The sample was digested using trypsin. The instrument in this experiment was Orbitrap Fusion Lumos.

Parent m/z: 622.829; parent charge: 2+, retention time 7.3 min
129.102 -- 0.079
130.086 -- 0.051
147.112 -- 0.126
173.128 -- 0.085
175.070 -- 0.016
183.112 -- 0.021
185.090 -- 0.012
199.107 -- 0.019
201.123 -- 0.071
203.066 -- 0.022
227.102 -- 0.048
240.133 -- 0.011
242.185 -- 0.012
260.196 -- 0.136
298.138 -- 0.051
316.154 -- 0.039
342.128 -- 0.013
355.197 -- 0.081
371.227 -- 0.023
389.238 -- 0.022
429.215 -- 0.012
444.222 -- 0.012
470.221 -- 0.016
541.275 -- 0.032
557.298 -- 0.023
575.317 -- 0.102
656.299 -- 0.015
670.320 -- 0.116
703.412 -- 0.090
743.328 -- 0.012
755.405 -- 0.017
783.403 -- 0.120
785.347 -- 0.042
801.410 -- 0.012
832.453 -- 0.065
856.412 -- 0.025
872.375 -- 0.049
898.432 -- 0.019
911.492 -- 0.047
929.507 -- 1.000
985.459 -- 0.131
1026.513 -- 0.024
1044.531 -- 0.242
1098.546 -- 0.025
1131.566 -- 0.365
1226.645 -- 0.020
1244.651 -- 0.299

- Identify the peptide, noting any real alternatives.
  - ISDPEKWEIK	high

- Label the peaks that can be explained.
  129.102 y1-H2O, 130.086 y1-NH3, 147.112 y1, 173.128 a2, 175.070 int SD-CO, 183.112 b2-H2O, 199.107 int PE-CO, 201.123 b2, 203.066 int SD, 227.102 int PE, 242.185 y2-H2O, 260.196 y2, 298.138 b3-H2O, 342.128 int DPE, 355.197 int PEK, 371.227 y3-H2O, 389.238 y3, 429.215 int WEI, 444.222 int EKW, 470.221 int DPEK, 541.275 int PEKW, 575.317 y4, 670.320 int PEKWE, 703.412 y5, 783.403 int PEKWEI, 832.453 y6, 856.412 b7, 911.492 y7-H2O, 929.507 y7, 985.459 b8, 1026.513 y8-H2O, 1044.531 y8, 1098.546 b9, 1131.566 y9, 1244.651 prec